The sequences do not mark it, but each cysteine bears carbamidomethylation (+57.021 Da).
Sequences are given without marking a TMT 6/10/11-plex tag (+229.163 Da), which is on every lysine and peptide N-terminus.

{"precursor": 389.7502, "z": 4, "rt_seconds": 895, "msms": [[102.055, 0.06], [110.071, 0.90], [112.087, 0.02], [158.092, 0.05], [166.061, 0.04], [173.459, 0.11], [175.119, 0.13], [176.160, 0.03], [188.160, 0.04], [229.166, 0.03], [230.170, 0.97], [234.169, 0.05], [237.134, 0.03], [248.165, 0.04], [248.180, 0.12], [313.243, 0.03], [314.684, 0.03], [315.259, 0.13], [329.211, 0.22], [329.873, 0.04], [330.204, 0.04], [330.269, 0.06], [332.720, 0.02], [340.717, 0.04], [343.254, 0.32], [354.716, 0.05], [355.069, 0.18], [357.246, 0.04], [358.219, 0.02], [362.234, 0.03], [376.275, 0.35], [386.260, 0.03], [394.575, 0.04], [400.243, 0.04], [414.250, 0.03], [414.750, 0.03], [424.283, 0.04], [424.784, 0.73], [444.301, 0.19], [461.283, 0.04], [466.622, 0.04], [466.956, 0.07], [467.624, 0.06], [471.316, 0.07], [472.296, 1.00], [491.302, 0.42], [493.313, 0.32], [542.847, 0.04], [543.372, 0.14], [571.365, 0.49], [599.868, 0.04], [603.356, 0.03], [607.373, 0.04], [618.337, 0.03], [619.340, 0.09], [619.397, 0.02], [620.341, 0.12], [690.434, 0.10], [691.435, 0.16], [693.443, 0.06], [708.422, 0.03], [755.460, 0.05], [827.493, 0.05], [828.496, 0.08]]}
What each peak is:
102.055 imm(E)
110.071 imm(H)
230.170 intact tag
237.134 internal VH
315.259 a1
329.211 y4+++
343.254 b1
354.716 b4++
362.234 y5+++
376.275 y1
424.784 y3++
444.301 a2
472.296 b2
491.302 y2
493.313 y4++
542.847 y5++
543.372 a3
571.365 b3
607.373 y6++
708.422 b4
First choice: LEVHKDK (confident)
Modified residues: only the fixed ones; Calculated monoisotopic mass: 1554.9702 Da; Protein match: Ubiquitin carboxyl-terminal hydrolase 47 (USP47, Q96K76); Residues the ladder does not order: none

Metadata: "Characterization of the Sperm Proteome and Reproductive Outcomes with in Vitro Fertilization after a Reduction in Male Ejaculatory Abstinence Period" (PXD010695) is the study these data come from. The specimen is from Homo sapiens. Experimental condition: material: sperm from semen; clinical group: normal. Enzymatic digestion was performed using trypsin. Instrument and fragmentation method: Orbitrap Fusion, HCD.